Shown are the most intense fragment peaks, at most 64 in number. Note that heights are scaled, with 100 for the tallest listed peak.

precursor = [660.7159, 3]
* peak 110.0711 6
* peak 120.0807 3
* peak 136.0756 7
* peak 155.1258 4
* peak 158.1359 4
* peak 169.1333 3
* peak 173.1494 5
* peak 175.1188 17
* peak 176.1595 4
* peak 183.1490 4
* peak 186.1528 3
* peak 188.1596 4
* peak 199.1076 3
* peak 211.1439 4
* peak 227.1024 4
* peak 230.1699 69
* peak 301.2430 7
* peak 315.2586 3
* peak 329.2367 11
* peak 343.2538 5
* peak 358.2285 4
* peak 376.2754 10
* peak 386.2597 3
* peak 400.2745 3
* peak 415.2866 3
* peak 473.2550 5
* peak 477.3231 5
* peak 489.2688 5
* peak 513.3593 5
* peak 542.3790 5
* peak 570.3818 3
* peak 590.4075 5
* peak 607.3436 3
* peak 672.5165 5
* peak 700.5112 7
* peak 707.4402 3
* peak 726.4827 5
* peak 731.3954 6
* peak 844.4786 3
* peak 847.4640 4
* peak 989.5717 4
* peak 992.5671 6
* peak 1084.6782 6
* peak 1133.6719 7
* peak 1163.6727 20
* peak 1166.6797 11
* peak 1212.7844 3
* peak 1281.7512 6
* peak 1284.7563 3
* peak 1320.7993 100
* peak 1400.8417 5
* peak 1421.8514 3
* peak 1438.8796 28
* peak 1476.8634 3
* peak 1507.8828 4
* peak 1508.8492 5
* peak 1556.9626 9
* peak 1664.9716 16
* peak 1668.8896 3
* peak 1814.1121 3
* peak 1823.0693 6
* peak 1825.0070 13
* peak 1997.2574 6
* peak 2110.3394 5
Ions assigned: 175.12: y1, 847.46: y7, 1507.88: y11, 358.23: b1, 473.26: b2, 1133.67: b6, 1476.86: b9, 120.08: imm. F, 230.17: cleaved tag
Possible peptides:
#1 [TMT6plex]-QDFVGK[TMT6plex]PVFTVER (55%)
Observed mass: 1979.126 Da

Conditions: Origin (species): Homo sapiens. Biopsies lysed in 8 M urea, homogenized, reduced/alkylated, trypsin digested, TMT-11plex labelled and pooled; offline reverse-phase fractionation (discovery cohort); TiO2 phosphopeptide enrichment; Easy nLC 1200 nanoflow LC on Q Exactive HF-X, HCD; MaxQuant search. Conditions of this sample: material: esophageal biopsy; multiplexed: Barrett's esophagus, paired adjacent normal and non-Barrett's control biopsies. Proteins were subjected to digestion with trypsin. Note that the instrument was Q Exactive HF-X. These are deconvoluted peaks, so an ion of higher charge, the precursor included, can appear at its 1+ m/z.